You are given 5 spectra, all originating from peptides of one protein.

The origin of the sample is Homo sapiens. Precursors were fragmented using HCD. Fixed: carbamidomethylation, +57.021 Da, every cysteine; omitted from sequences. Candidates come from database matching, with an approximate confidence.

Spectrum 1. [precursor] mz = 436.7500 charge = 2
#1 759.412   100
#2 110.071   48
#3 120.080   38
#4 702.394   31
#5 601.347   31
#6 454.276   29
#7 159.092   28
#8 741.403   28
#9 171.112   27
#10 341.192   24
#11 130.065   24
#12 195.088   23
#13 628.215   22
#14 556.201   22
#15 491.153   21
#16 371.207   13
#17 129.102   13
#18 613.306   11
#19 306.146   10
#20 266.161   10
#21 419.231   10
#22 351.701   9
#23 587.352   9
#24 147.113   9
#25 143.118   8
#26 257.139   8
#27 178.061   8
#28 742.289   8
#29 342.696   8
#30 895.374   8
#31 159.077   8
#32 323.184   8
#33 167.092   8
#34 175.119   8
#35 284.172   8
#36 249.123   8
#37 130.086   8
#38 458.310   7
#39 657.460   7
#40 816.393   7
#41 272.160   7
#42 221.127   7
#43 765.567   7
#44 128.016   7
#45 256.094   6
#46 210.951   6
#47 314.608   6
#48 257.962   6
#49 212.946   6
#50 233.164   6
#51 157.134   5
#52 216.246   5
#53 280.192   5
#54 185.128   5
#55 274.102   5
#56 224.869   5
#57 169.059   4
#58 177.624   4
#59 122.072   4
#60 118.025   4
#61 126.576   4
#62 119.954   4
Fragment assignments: 759.412 y7, 110.071 immonium H, 120.080 immonium F, 702.394 y6, 601.347 y5, 454.276 y4, 741.403 y7-H2O, 171.112 b2, 341.192 y3, 195.088 int. GH, 371.207 y7-H2O²⁺, 129.102 y1-H2O, 306.146 int. GTF, 266.161 y2-H2O, 419.231 b4, 351.701 y6²⁺, 147.113 y1, 143.118 a2, 342.696 y6-H2O²⁺, 159.077 int. GT, 323.184 y3-H2O, 167.092 int. GH-CO, 284.172 y2, 249.123 int. TF, 130.086 y1-NH3, 272.160 b3, 221.127 int. TF-CO
Candidates, best first:
- IGTFLGHK: 0.90

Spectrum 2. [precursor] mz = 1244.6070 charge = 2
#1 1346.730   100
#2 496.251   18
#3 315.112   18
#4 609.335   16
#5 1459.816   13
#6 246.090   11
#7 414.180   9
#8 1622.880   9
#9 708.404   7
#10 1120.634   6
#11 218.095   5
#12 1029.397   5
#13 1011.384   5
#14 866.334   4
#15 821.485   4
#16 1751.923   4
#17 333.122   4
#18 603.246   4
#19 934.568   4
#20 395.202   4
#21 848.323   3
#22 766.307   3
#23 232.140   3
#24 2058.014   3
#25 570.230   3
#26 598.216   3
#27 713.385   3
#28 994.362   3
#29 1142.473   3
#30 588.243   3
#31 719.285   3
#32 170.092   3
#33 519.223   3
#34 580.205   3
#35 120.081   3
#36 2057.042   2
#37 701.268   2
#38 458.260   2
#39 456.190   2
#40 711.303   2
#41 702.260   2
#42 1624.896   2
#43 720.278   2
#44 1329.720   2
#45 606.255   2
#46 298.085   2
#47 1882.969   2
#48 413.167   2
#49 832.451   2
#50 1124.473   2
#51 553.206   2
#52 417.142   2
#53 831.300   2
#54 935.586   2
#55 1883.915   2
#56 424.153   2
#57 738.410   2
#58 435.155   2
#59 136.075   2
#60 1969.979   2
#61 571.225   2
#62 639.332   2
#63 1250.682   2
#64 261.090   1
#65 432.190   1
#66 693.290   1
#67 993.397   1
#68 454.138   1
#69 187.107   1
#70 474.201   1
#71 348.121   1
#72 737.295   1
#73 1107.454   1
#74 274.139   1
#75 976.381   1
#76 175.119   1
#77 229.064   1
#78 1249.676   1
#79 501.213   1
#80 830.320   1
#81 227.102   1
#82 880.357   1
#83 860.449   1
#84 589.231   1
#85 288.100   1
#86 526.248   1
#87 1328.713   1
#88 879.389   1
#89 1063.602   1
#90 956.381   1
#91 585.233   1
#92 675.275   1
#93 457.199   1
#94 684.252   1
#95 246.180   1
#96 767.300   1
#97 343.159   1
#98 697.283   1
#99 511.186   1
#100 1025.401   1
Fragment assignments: 1346.730 y12, 496.251 y4, 315.112 b3-H2O, 609.335 y5, 1459.816 y13, 246.090 b2, 414.180 b4-H2O, 1622.880 y14, 708.404 y6, 1120.634 y10, 218.095 a2, 1029.397 b9, 1011.384 b9-H2O, 866.334 b8, 821.485 y7, 1751.923 y15, 333.122 b3, 934.568 y8, 395.202 y3, 848.323 b8-H2O, 232.140 y2, 1142.473 b10, 588.243 b6-H2O, 719.285 b7-H2O, 519.223 b5, 2057.042 y18, 606.255 b6, 1882.969 y16, 413.167 int. PEGE, 1124.473 b10-H2O, 424.153 int. MEY, 435.155 int. SSME, 136.075 immonium Y, 1969.979 y17, 639.332 int. PEGEIL, 1250.682 y11+i, 261.090 int. ME, 432.190 b4, 187.107 int. SV, 348.121 int. SME, 737.295 b7, 274.139 int. SVS, 175.119 y1, 229.064 b2-NH3, 1249.676 y11, 501.213 b5-H2O, 227.102 int. PE, 589.231 b6-NH3, 526.248 int. PEGEI, 1328.713 y12-H2O, 1063.602 y9, 511.186 int. SMEY
Candidates, best first:
- NMSVSSMEYIPEGEILVITYGR: 0.99

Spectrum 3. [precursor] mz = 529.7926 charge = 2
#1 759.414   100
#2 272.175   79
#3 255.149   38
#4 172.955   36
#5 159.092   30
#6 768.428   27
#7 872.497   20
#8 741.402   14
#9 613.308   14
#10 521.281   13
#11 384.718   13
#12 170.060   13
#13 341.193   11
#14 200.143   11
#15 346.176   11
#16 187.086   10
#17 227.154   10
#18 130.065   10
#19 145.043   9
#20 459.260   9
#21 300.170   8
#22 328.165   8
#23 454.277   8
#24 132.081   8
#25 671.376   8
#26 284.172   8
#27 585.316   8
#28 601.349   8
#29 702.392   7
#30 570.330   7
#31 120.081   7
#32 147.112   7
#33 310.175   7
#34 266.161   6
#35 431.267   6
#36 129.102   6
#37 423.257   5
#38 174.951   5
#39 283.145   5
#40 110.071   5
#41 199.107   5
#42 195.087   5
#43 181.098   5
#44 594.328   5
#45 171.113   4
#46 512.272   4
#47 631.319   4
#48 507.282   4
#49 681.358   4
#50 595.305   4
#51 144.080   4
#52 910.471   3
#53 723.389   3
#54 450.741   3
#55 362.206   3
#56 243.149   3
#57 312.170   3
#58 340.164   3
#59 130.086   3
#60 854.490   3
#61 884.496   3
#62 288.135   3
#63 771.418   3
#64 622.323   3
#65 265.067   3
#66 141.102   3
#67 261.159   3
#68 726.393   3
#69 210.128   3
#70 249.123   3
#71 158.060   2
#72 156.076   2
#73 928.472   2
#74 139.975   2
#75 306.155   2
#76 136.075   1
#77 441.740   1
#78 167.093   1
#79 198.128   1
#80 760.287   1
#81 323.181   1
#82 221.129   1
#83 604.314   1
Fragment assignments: 759.414 y7, 272.175 a2, 159.092 immonium W, 872.497 y8, 741.402 y7-H2O, 521.281 precursor-NH3²⁺, 341.193 y3, 300.170 b2, 454.277 y4, 284.172 y2, 601.349 y5, 702.392 y6, 120.081 immonium F, 147.112 y1, 266.161 y2-H2O, 129.102 y1-H2O, 110.071 immonium H, 195.087 int. GH, 171.113 int. IG, 362.206 int. TFL, 130.086 y1-NH3, 854.490 y8-H2O, 261.159 int. FL, 249.123 int. TF, 167.093 int. GH-CO, 323.181 y3-H2O, 221.129 int. TF-CO
Candidates, best first:
- WIGTFLGHK: 0.99

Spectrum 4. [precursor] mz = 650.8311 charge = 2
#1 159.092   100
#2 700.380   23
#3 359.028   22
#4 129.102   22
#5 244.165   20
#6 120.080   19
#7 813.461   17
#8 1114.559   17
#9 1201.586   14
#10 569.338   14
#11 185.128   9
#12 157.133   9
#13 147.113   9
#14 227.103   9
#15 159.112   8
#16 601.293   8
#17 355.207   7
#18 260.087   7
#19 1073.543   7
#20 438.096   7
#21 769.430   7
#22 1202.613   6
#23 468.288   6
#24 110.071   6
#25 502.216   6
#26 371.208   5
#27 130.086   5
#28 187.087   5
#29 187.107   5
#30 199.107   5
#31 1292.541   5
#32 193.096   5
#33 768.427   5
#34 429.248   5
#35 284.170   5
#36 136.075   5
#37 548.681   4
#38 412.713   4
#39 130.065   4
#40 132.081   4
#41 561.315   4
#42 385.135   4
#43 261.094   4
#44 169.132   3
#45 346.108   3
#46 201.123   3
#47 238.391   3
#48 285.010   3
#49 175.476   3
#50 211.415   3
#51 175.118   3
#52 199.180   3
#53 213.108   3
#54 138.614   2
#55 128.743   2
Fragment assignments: 700.380 y6, 129.102 y1-H2O, 813.461 y7, 1114.559 y10, 1201.586 y11, 569.338 y5, 147.113 y1, 159.112 a2, 355.207 y3, 260.087 int. SGD, 468.288 y4, 110.071 immonium H, 130.086 y1-NH3, 187.107 b2, 284.170 y2
Candidates, best first:
- VSGDELMTLAHK: 0.99

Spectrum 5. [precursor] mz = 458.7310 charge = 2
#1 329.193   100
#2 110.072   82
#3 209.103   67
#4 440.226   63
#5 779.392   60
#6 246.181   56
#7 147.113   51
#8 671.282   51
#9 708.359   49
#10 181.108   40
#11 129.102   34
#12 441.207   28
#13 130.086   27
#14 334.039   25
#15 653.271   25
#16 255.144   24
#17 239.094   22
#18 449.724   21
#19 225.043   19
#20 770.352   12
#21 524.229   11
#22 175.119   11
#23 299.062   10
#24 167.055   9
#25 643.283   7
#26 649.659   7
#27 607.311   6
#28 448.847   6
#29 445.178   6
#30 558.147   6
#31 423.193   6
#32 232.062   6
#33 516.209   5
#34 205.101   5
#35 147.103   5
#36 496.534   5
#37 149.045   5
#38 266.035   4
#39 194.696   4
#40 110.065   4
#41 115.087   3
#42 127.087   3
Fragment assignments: 110.072 immonium H, 209.103 b2, 779.392 y7, 246.181 y2, 147.113 y1, 671.282 b6, 708.359 y6, 181.108 a2, 129.102 y1-H2O, 130.086 y1-NH3, 653.271 b6-H2O, 449.724 precursor-H2O²⁺, 770.352 b7, 524.229 b5-H2O, 643.283 a6, 607.311 y5
Candidates, best first:
- HATMTEVK: 0.99

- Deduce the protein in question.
  Serine-threonine kinase receptor-associated protein (STRAP, Q9Y3F4).

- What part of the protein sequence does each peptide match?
  WIGTFLGHK (51-59), IGTFLGHK (52-59), VSGDELMTLAHK (89-100), HATMTEVK (171-178), NMSVSSMEYIPEGEILVITYGR (183-204).

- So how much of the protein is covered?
  The protein has 350 residues and they cover 51 of them (15%).